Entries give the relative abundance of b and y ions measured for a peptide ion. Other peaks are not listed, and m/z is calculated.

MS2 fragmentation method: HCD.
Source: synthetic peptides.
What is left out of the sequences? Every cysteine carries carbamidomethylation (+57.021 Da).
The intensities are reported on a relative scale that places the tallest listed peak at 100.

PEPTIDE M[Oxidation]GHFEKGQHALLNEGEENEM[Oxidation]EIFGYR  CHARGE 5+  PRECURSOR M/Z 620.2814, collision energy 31
mz:175.119 intensity:10 id:y1
mz:205.064 intensity:1 id:b2
mz:245.099 intensity:1 id:b4++
mz:271.640 intensity:4 id:y4++
mz:328.182 intensity:2 id:y5++
mz:338.182 intensity:4 id:y2
mz:342.123 intensity:4 id:b3
mz:356.828 intensity:1 id:b9+++
mz:380.507 intensity:4 id:b10+++
mz:395.204 intensity:41 id:y3
mz:418.201 intensity:6 id:b11+++
mz:455.896 intensity:2 id:b12+++
mz:466.221 intensity:3 id:y7++
mz:489.191 intensity:2 id:b4
mz:493.910 intensity:8 id:b13+++
mz:530.742 intensity:1 id:y8++
mz:534.738 intensity:6 id:b9++
mz:536.924 intensity:5 id:b14+++
mz:542.272 intensity:100 id:y4
mz:555.932 intensity:4 id:b15+++
mz:570.256 intensity:21 id:b10++
mz:598.946 intensity:4 id:b16+++
mz:618.234 intensity:2 id:b5
mz:626.798 intensity:31 id:b11++
mz:641.960 intensity:2 id:b17+++
mz:655.356 intensity:24 id:y5
mz:679.974 intensity:2 id:b18+++
mz:683.340 intensity:24 id:b12++
mz:722.988 intensity:5 id:b19+++
mz:722.997 intensity:5 id:y18+++
mz:740.362 intensity:21 id:b13++
mz:784.399 intensity:20 id:y6
mz:804.883 intensity:9 id:b14++
mz:833.394 intensity:9 id:b15++
mz:897.915 intensity:7 id:b16++
mz:931.434 intensity:6 id:y7
mz:962.436 intensity:5 id:b17++
mz:1019.458 intensity:3 id:b18++
mz:1060.477 intensity:1 id:y8
mz:1083.979 intensity:2 id:b19++
mz:1083.992 intensity:2 id:y18++
mz:1174.520 intensity:1 id:y9

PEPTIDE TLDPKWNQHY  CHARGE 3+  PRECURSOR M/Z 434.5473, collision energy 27
mz:182.081 intensity:6 id:y1
mz:215.139 intensity:9 id:b2
mz:319.140 intensity:5 id:y2
mz:330.166 intensity:5 id:b3
mz:438.212 intensity:8 id:y6++
mz:447.199 intensity:1 id:y3
mz:486.738 intensity:100 id:y7++
mz:492.251 intensity:1 id:b8++
mz:544.251 intensity:12 id:y8++
mz:561.242 intensity:4 id:y4
mz:600.793 intensity:5 id:y9++
mz:747.321 intensity:19 id:y5
mz:875.416 intensity:4 id:y6
mz:972.469 intensity:2 id:y7
mz:983.495 intensity:1 id:b8

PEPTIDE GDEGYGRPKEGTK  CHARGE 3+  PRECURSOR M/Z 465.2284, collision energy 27
mz:147.113 intensity:4 id:y1
mz:173.056 intensity:31 id:b2
mz:302.098 intensity:6 id:b3
mz:305.182 intensity:3 id:y3
mz:434.225 intensity:6 id:y4
mz:436.751 intensity:26 id:y8++
mz:518.283 intensity:17 id:y9++
mz:545.252 intensity:2 id:b10++
mz:546.793 intensity:100 id:y10++
mz:611.315 intensity:77 id:y11++
mz:659.372 intensity:2 id:y6
mz:668.828 intensity:2 id:y12++

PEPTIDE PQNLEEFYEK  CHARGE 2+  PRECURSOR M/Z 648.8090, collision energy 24
mz:147.113 intensity:22 id:y1
mz:226.119 intensity:100 id:b2
mz:276.155 intensity:15 id:y2
mz:340.162 intensity:26 id:b3
mz:439.219 intensity:17 id:y3
mz:453.246 intensity:17 id:b4
mz:479.232 intensity:2 id:y7++
mz:582.288 intensity:17 id:b5
mz:586.287 intensity:20 id:y4
mz:600.283 intensity:18 id:y9++
mz:711.331 intensity:12 id:b6
mz:715.330 intensity:18 id:y5
mz:844.372 intensity:30 id:y6
mz:858.399 intensity:13 id:b7
mz:957.456 intensity:16 id:y7
mz:1071.499 intensity:95 id:y8
mz:1150.505 intensity:7 id:b9
mz:1199.558 intensity:18 id:y9

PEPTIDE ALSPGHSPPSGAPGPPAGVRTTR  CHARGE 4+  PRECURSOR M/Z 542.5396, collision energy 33
mz:175.119 intensity:3 id:y1
mz:185.128 intensity:2 id:b2
mz:272.160 intensity:1 id:b3
mz:282.150 intensity:1 id:b6++
mz:337.861 intensity:4 id:y10+++
mz:369.213 intensity:6 id:b4
mz:370.212 intensity:1 id:y11+++
mz:374.193 intensity:13 id:b8++
mz:422.719 intensity:2 id:b9++
mz:429.251 intensity:2 id:y8++
mz:441.909 intensity:16 id:y14+++
mz:474.260 intensity:100 id:y15+++
mz:506.288 intensity:27 id:y10++
mz:554.815 intensity:1 id:y11++
mz:563.294 intensity:2 id:b6
mz:578.791 intensity:1 id:b13++
mz:600.315 intensity:25 id:y19+++
mz:650.326 intensity:3 id:b7
mz:661.677 intensity:7 id:y21+++
mz:662.360 intensity:65 id:y14++
mz:710.886 intensity:73 id:y15++
mz:747.378 intensity:11 id:b8
mz:899.969 intensity:3 id:y19++
mz:1011.569 intensity:1 id:y10

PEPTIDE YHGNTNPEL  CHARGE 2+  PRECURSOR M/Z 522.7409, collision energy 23
mz:132.102 intensity:11 id:y1
mz:261.145 intensity:2 id:y2
mz:301.130 intensity:4 id:b2
mz:344.146 intensity:13 id:b6++
mz:358.197 intensity:48 id:y3
mz:392.672 intensity:21 id:b7++
mz:457.194 intensity:24 id:b8++
mz:472.194 intensity:2 id:b4
mz:573.242 intensity:4 id:b5
mz:687.284 intensity:100 id:b6
mz:744.352 intensity:1 id:y7
mz:784.337 intensity:2 id:b7
mz:913.380 intensity:24 id:b8

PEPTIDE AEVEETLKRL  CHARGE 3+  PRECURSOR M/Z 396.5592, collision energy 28
mz:132.102 intensity:1 id:y1
mz:201.087 intensity:35 id:b2
mz:208.653 intensity:1 id:y3++
mz:265.195 intensity:1 id:y4++
mz:288.203 intensity:8 id:y2
mz:300.155 intensity:1 id:b3
mz:315.719 intensity:7 id:y5++
mz:380.240 intensity:20 id:y6++
mz:416.298 intensity:17 id:y3
mz:429.198 intensity:1 id:b4
mz:444.761 intensity:50 id:y7++
mz:494.295 intensity:100 id:y8++
mz:529.382 intensity:15 id:y4
mz:558.817 intensity:22 id:y9++
mz:630.430 intensity:29 id:y5
mz:759.472 intensity:39 id:y6
mz:888.515 intensity:25 id:y7
mz:987.583 intensity:1 id:y8

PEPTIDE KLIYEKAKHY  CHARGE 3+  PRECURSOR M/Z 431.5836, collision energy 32
mz:182.081 intensity:40 id:y1
mz:242.186 intensity:8 id:b2
mz:259.640 intensity:5 id:y4++
mz:319.140 intensity:100 id:y2
mz:323.687 intensity:12 id:y5++
mz:324.192 intensity:3 id:b5++
mz:355.270 intensity:12 id:b3
mz:388.208 intensity:13 id:y6++
mz:447.235 intensity:17 id:y3
mz:469.740 intensity:62 id:y7++
mz:487.805 intensity:3 id:b8++
mz:518.272 intensity:42 id:y4
mz:526.282 intensity:57 id:y8++
mz:556.335 intensity:3 id:b9++
mz:582.824 intensity:49 id:y9++
mz:646.367 intensity:35 id:y5
mz:647.376 intensity:19 id:b5
mz:775.410 intensity:37 id:y6
mz:846.508 intensity:7 id:b7
mz:938.473 intensity:48 id:y7
mz:974.603 intensity:2 id:b8
mz:1051.557 intensity:4 id:y8

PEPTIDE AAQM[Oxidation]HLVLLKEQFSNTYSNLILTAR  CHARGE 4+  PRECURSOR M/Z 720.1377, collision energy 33
mz:136.074 intensity:56 id:imm(Y)
mz:143.081 intensity:3 id:b2
mz:175.119 intensity:13 id:y1
mz:246.156 intensity:6 id:y2
mz:271.140 intensity:3 id:b3
mz:287.190 intensity:1 id:y5++
mz:347.204 intensity:30 id:y3
mz:418.175 intensity:2 id:b4
mz:440.739 intensity:2 id:b8++
mz:460.288 intensity:100 id:y4
mz:555.234 intensity:5 id:b5
mz:573.372 intensity:79 id:y5
mz:609.986 intensity:6 id:b16+++
mz:625.850 intensity:1 id:b11++
mz:664.340 intensity:2 id:b17+++
mz:668.318 intensity:12 id:b6
mz:686.456 intensity:17 id:y6
mz:689.879 intensity:6 id:b12++
mz:693.351 intensity:3 id:b18+++
mz:763.413 intensity:3 id:b13++
mz:767.387 intensity:18 id:b7
mz:769.060 intensity:3 id:b20+++
mz:800.499 intensity:15 id:y7
mz:806.929 intensity:2 id:b14++
mz:844.449 intensity:2 id:b22+++
mz:863.951 intensity:9 id:b15++
mz:880.471 intensity:16 id:b8
mz:887.531 intensity:32 id:y8
mz:914.475 intensity:8 id:b16++
mz:993.555 intensity:18 id:b9
mz:1039.522 intensity:3 id:b18++
mz:1050.594 intensity:6 id:y9
mz:1096.544 intensity:6 id:b19++

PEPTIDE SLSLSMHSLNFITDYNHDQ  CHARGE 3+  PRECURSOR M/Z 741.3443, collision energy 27
mz:147.076 intensity:1 id:y1
mz:201.123 intensity:25 id:b2
mz:288.155 intensity:9 id:b3
mz:399.162 intensity:12 id:y3
mz:446.675 intensity:7 id:y7++
mz:503.217 intensity:2 id:y8++
mz:513.205 intensity:11 id:y4
mz:535.769 intensity:9 id:b10++
mz:609.303 intensity:14 id:b11++
mz:676.269 intensity:18 id:y5
mz:716.369 intensity:3 id:b13++
mz:733.831 intensity:2 id:y12++
mz:756.371 intensity:4 id:b7
mz:791.295 intensity:26 id:y6
mz:892.343 intensity:100 id:y7
mz:911.397 intensity:6 id:y15++
mz:956.487 intensity:5 id:b9
mz:1005.427 intensity:15 id:y8
mz:1011.455 intensity:21 id:y17++
mz:1070.530 intensity:22 id:b10
mz:1152.496 intensity:5 id:y9
mz:1217.598 intensity:29 id:b11
mz:1330.682 intensity:2 id:b12

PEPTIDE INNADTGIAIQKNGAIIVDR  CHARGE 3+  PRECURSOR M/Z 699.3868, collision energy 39
mz:175.119 intensity:80 id:y1
mz:228.134 intensity:44 id:b2
mz:290.146 intensity:10 id:y2
mz:342.177 intensity:12 id:b3
mz:389.214 intensity:15 id:y3
mz:413.214 intensity:4 id:b4
mz:502.298 intensity:20 id:y4
mz:557.322 intensity:3 id:y10++
mz:615.382 intensity:12 id:y5
mz:686.420 intensity:8 id:y6
mz:743.441 intensity:100 id:y7
mz:857.484 intensity:16 id:y8
mz:985.579 intensity:12 id:y9
mz:1113.637 intensity:10 id:y10
mz:1226.722 intensity:6 id:y11
mz:1297.759 intensity:6 id:y12
mz:1467.864 intensity:2 id:y14

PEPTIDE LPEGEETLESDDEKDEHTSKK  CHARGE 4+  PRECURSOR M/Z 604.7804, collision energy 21
mz:147.113 intensity:19 id:y1
mz:211.144 intensity:16 id:b2
mz:340.187 intensity:11 id:b3
mz:365.198 intensity:53 id:y6++
mz:473.551 intensity:34 id:y12+++
mz:516.565 intensity:22 id:y13+++
mz:554.260 intensity:13 id:y14+++
mz:655.293 intensity:25 id:b6
mz:666.307 intensity:26 id:y11++
mz:692.978 intensity:22 id:y18+++
mz:709.823 intensity:97 id:y12++
mz:735.992 intensity:43 id:y19+++
mz:756.341 intensity:63 id:b7
mz:757.336 intensity:34 id:b20+++
mz:768.343 intensity:95 id:y20+++
mz:774.345 intensity:100 id:y13++
mz:844.363 intensity:54 id:b15++
mz:869.425 intensity:28 id:b8

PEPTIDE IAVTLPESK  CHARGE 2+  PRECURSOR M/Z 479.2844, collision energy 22
mz:147.113 intensity:1 id:y1
mz:185.128 intensity:89 id:b2
mz:234.145 intensity:6 id:y2
mz:284.197 intensity:18 id:b3
mz:287.166 intensity:1 id:y5++
mz:337.690 intensity:1 id:y6++
mz:363.187 intensity:1 id:y3
mz:385.245 intensity:8 id:b4
mz:387.224 intensity:31 id:y7++
mz:422.742 intensity:2 id:y8++
mz:460.240 intensity:34 id:y4
mz:498.329 intensity:5 id:b5
mz:573.324 intensity:19 id:y5
mz:674.372 intensity:72 id:y6
mz:724.424 intensity:1 id:b7
mz:773.440 intensity:100 id:y7
mz:811.456 intensity:1 id:b8
mz:844.477 intensity:35 id:y8